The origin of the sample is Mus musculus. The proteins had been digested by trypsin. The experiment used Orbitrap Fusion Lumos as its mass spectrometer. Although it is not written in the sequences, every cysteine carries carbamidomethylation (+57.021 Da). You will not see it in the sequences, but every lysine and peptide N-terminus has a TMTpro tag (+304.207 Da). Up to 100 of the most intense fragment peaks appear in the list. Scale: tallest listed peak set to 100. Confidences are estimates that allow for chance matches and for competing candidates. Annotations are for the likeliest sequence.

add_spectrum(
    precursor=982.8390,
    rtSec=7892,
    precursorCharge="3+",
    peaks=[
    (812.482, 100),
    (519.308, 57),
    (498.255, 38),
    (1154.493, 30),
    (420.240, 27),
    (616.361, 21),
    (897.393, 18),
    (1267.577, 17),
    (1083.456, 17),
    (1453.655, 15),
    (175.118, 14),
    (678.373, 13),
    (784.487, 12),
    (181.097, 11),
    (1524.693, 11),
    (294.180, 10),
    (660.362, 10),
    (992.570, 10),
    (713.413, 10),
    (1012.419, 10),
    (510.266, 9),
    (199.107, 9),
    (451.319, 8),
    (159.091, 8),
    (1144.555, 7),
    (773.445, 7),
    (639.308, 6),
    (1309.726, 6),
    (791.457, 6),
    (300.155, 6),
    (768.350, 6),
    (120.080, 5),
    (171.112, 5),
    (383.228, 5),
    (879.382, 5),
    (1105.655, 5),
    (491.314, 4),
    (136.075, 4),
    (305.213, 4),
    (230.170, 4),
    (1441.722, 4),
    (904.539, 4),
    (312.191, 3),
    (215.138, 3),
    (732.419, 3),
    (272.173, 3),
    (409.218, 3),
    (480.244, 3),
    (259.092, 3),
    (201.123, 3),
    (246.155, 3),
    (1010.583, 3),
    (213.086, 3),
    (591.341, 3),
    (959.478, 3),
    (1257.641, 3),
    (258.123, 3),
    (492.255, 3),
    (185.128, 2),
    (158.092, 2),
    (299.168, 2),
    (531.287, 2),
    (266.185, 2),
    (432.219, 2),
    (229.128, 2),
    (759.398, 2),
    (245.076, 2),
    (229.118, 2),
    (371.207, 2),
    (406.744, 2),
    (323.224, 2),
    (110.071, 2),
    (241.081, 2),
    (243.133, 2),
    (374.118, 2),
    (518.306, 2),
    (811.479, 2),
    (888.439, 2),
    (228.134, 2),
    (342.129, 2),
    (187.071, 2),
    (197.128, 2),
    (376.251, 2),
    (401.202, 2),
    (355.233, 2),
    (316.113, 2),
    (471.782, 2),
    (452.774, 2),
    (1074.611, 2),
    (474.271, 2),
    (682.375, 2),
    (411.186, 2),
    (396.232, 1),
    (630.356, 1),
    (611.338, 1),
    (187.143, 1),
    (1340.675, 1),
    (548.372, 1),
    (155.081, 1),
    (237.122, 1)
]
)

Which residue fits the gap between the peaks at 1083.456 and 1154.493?
The separation is 71.037, consistent with alanine (A) at residue mass 71.037.

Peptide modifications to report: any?
No, there is none to report.

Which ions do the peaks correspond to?
175.12 y1 +R | 246.16 y2 +A | 409.22 y3 +Y | 510.27 y4 +T | 639.31 y5 +E | 768.35 y6 +E | 897.39 y7 +E | 1012.42 y8 +D | 1083.46 y9 +A | 1154.49 y10 +A | 1267.58 y11 +I | 1453.66 y12 +W | 1524.69 y13 +A | 420.24 b1 +D | 519.31 b2 +V | 616.36 b3 +P | 713.41 b4 +P | 812.48 b5 +V | 1010.58 b7 +PT | 1309.73 b10 +LAD | 158.09 y1-NH3 | 229.13 y2-NH3 | 492.26 y4-H2O | 879.38 y7-H2O | 992.57 b7-H2O | 1105.66 b8-H2O | 491.31 a2 | 784.49 a5 | 171.11 int(PT-CO) | 181.10 int(PT-H2O) | 185.13 int(LA) | 187.07 int(AD) | 187.14 int(TL-CO) | 197.13 int(VP) | 199.11 int(PT) | 201.12 int(DI-CO) | 215.14 int(TL) | 229.12 int(DI) | 241.08 int(EE-H2O) | 245.08 int(DE) | 258.12 int(AW) | 259.09 int(EE) | 294.18 int(VPP) | 300.16 int(LAD) | 312.19 int(PTL) | 316.11 int(ADE) | 371.21 int(IAW) | 374.12 int(DEE) | 383.23 int(PTLA) | 401.20 int(TLAD) | 498.26 int(PTLAD) | 611.34 int(PTLADI) | 136.08 imm(Y) | 159.09 imm(W) | 305.21 intact tag

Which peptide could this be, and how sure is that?
DVPPVPTLADIAWIAADEEETYAR (0.99)
Probable co-eluting peptide: ASGASILSTLANLEGEETFEVTM[Oxidation]LGQAEEVVQER (4+, m/z 983.00): 432.22 y3 | 531.29 y4 | 591.34 b4 | 630.36 y5 | 678.37 b5 | 759.40 y6 | 791.46 b6 | 888.44 y7 | 904.54 b7 | 959.48 y8 | 1144.56 y10 | 1257.64 y11